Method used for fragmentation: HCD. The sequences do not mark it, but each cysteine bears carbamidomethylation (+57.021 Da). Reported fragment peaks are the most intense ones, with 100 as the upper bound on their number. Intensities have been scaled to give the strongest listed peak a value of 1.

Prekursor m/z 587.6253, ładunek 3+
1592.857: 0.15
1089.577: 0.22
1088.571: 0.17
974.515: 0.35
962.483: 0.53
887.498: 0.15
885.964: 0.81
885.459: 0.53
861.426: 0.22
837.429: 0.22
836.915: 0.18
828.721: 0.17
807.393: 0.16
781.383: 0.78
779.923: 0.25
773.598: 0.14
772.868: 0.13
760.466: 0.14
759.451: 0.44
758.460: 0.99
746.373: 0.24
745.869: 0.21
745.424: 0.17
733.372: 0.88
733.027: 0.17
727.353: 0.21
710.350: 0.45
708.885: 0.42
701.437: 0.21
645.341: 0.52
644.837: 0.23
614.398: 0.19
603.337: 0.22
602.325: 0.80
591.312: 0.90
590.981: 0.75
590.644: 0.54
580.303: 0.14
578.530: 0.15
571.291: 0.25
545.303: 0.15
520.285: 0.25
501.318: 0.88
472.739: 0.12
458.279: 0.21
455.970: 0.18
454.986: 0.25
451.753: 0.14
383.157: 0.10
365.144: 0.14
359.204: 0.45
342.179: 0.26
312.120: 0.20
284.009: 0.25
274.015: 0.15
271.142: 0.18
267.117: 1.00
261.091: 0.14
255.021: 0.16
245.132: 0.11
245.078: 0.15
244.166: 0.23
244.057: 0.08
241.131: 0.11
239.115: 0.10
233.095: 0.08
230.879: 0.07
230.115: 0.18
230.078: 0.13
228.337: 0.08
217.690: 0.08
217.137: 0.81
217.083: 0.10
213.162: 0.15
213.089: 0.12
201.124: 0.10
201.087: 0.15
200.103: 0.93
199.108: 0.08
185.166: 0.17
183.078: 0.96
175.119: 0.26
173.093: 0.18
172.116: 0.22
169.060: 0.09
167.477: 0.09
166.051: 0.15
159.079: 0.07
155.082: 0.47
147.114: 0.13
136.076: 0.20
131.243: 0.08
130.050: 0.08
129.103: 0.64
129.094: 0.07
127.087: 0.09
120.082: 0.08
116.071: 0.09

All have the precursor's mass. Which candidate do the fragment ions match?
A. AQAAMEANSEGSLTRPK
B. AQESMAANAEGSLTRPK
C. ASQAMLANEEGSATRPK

Option A, AQAAMEANSEGSLTRPK.

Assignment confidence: very strong
Peak annotations: 129.10 is y1-H2O, 147.11 is y1, 183.08 is b2-NH3, 200.10 is b2, 244.17 is y2, 271.14 is b3, 342.18 is b4, 501.32 is y4, 580.30 is y11^2, 614.40 is y5, 644.84 is y12^2, 701.44 is y6, 710.35 is y13^2, 745.87 is y14^2, 746.37 is y14^2+i, 758.46 is y7, 772.87 is y15-NH3^2, 781.38 is y15^2, 836.92 is y16-NH3^2, 887.50 is y8, 974.52 is y9, 1088.57 is y10, 1089.58 is y10+i